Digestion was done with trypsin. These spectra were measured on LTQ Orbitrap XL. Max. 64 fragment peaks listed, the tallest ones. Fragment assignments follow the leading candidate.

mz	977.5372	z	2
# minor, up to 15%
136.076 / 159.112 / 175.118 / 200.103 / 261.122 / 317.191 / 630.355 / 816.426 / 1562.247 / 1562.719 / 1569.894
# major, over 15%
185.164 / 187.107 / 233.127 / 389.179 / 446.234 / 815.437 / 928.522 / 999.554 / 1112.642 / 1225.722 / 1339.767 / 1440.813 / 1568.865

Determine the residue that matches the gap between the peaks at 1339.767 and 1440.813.
The gap is 101.046, which matches threonine (T), residue mass 101.048.

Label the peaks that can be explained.
175.118 y1 +R; 317.191 y3 +AA; 446.234 y4 +E; 630.355 y6 +AI; 815.437 y8 +NA; 928.522 y9 +L; 999.554 y10 +A; 1112.642 y11 +L; 1225.722 y12 +L; 1339.767 y13 +N; 1440.813 y14 +T; 1568.865 y15 +Q; 187.107 b2 +SV; 159.112 a2; 200.103 internal AQ

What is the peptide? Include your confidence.
SVAQQTNLLALNAAIEAAR
Probability correct: 95%
Competing matches: GISQQTNLLALNAAIEAAR (5%)

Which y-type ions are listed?
y1, y3, y4, y6, y8, y9, y10, y11, y12, y13, y14 and y15.